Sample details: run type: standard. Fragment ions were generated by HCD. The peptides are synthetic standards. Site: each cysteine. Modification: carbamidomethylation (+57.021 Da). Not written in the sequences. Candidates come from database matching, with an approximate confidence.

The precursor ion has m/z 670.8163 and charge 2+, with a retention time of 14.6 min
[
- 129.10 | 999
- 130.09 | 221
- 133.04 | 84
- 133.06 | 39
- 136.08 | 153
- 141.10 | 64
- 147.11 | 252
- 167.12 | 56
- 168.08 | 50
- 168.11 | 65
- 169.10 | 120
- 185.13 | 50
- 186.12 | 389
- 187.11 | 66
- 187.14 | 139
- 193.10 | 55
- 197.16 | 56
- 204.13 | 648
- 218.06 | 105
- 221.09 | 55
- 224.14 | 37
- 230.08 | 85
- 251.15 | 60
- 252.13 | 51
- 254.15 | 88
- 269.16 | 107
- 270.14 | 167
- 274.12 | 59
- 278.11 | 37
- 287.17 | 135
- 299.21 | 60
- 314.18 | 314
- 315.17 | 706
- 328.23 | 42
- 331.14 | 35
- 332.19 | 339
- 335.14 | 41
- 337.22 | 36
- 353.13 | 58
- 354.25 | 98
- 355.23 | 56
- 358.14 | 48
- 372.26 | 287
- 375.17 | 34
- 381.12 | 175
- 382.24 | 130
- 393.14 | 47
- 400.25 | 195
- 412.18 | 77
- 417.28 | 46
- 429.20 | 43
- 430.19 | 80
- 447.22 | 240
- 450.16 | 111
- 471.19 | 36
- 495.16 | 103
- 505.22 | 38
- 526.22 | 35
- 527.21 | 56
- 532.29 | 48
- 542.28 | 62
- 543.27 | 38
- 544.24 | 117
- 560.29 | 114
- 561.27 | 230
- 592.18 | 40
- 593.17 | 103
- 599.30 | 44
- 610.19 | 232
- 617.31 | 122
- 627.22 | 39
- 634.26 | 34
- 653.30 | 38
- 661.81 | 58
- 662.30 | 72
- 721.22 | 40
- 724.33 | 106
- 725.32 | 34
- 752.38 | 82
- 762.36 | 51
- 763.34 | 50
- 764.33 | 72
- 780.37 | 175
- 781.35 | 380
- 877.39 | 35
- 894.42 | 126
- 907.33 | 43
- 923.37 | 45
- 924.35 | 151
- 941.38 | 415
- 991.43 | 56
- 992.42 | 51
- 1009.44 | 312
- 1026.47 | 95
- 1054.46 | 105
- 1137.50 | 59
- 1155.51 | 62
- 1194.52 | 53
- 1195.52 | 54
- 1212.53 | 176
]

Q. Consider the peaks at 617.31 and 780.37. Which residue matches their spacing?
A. A gap of 163.06 fits tyrosine (Y), residue mass 163.06.

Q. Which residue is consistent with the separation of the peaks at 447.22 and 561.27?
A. Gap of 114.05 observed, consistent with residue mass 114.04 for asparagine (N).

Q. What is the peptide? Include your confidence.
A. KGTICGYNDQGK (confident, 99%)

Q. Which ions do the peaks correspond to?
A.
129.10	y1-18
315.17	y3-17
204.13	y2
941.38	y8
186.12	b2
781.35	y7
332.19	y3
314.18	y3-18
1009.44	b9
372.26	a4
147.11	y1
447.22	y4
561.27	y5
130.09	y1-17
400.25	b4
1212.53	y11
381.12	int(CGY)
780.37	b7
270.14	b3-17
136.08	imm. Y
924.35	y8-17
287.17	b3
382.24	b4-18
894.42	b8
617.31	b6
169.10	b2-17
544.24	y5-17
560.29	b5
450.16	int(GYND)
269.16	b3-18
724.33	y6
218.06	int(CG)
1054.46	y9
495.16	int(CGYN)
230.08	int(ND)
133.04	imm. C(cam)
752.38	a7
430.19	y4-17
662.30	prec-17^2
764.33	y7-17
187.11	y2-17
168.11	b2-18
542.28	b5-18
1155.51	y10
1137.50	b10
274.12	int(IC)
661.81	prec-18^2
991.43	b9-18
221.09	int(GY)
193.10	int(GY-28)
1195.52	b11 M+1
1194.52	b11
992.42	b9-17
762.36	b7-18
763.34	b7-17
358.14	int(NDQ)
532.29	a5
393.14	int(YND)
923.37	y8-18
599.30	b6-18
335.14	int(GYN)
505.22	b9^2
278.11	int(YN)
471.19	y8^2
331.14	int(ICG)
877.39	b8-17